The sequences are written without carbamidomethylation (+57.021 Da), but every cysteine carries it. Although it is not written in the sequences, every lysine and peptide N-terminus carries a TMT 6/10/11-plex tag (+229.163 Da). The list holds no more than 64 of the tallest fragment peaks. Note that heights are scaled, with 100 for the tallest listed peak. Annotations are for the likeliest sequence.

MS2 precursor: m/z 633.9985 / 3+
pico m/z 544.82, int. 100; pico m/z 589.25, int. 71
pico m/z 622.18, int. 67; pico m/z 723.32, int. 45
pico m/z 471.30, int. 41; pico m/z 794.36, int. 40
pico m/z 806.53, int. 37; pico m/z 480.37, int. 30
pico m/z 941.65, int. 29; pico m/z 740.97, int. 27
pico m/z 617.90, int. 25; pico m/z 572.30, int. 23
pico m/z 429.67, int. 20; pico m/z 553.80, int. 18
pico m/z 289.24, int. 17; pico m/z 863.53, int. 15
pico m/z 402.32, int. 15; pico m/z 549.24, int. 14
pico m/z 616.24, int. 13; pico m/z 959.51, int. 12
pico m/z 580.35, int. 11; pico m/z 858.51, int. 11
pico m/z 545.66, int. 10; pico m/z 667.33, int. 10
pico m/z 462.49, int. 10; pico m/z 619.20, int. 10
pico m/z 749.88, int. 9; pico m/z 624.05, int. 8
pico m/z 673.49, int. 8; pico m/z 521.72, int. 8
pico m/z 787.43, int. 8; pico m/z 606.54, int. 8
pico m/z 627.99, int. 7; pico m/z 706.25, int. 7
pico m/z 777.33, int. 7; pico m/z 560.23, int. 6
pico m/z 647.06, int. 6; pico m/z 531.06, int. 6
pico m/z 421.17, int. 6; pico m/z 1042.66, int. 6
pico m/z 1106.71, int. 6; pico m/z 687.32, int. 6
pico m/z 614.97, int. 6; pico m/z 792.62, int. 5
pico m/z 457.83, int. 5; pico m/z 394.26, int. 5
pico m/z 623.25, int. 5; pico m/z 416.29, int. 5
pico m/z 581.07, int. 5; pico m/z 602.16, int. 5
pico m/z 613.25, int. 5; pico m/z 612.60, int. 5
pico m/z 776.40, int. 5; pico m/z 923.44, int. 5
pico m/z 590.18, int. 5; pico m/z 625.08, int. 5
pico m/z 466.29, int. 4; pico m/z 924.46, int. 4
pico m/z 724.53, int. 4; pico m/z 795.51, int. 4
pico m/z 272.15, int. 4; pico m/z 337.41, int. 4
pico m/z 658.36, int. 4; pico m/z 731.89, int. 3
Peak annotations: 272.15 -> y2-NH3+, 289.24 -> y2+ or a1+, 402.32 -> y3+, 416.29 -> b2+, 471.30 -> y8++, 480.37 -> b8++, 521.72 -> y9++, 544.82 -> b9-H2O++, 549.24 -> y4+, 553.80 -> b9++, 560.23 -> b4+, 580.35 -> b10-H2O++, 589.25 -> b10++, 619.20 -> y5-NH3+, 624.05 -> b11-H2O++, 667.33 -> b12-H2O++, 673.49 -> b5+, 723.32 -> y6+, 740.97 -> b13-H2O++, 749.88 -> b13++, 776.40 -> y7-H2O+, 777.33 -> y7-NH3+, 787.43 -> b6+, 792.62 -> y15++, 794.36 -> y7+, 795.51 -> y7+ isotope, 806.53 -> b14++, 858.51 -> b7+, 863.53 -> b15++, 923.44 -> y8-H2O+, 959.51 -> b8+, 1106.71 -> b9+
Best hit: SVSGLNATFASSM[Oxidation]INR - very high
Formula: C77[13C]4H135N22[15N]O27S; Monoisotopic mass: 1898.9723 Da; Error: +0.7 ppm; Bonds covered: 13 of 15; Protein: Acetyl-CoA synthetase (PAPYR_1269, A0ABQ8UX06); Observed mass: 1898.974 Da; Termini: one end was not made by the enzyme; Order not fixed by the main ion series: S3-G4

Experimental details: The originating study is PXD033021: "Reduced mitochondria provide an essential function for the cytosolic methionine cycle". The biological source of the sample is Paratrimastix pyriformis. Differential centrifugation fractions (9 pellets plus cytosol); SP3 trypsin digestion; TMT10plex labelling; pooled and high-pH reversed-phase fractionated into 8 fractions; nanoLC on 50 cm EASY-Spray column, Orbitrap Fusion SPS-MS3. Sample conditions: material: cells; tmt channels: differential centrifugation subcellular fractions (LOPIT). Cleaved with trypsin. Setup: Orbitrap Fusion, CID. Expect fragment mass errors of up to 0.5 m/z.